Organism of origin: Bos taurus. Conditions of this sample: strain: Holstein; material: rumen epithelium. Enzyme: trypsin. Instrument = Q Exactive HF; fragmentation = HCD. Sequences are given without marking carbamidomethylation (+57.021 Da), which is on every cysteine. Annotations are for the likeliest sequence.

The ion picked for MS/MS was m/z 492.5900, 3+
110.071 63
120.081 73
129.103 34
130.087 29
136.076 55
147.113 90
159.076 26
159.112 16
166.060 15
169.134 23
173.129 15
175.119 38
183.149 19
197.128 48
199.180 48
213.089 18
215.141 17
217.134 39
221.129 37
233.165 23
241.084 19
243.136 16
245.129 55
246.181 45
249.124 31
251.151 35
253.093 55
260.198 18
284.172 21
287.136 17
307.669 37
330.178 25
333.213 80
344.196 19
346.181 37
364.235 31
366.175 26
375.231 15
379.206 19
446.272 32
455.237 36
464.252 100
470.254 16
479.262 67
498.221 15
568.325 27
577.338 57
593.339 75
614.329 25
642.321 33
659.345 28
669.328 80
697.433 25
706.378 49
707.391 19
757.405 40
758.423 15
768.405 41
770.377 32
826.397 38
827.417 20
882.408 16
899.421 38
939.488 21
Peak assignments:
m/z 110.071: Imm-H
m/z 129.103: y1-H2O
m/z 130.087: y1-NH3
m/z 136.076: Imm-Y
m/z 147.113: y1
m/z 199.180: a2
m/z 246.181: y2
m/z 333.213: y3
m/z 364.235: b3
m/z 366.175: internal-LHD
m/z 464.252: y4
m/z 479.262: b4
m/z 577.338: y5
m/z 614.329: a5
m/z 642.321: b5
m/z 706.378: y6
m/z 770.377: b6
m/z 882.408: b7-NH3
m/z 899.421: b7
Likeliest peptide: LLHDYQELMSVK, almost certain, 99%
Chemical formula: C66H106N16O20S
Mass error: -0.6 ppm
Explained intensity: 40%
Bonds covered: 9 of 11
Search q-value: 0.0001
Stretches of unproven order: L1-H3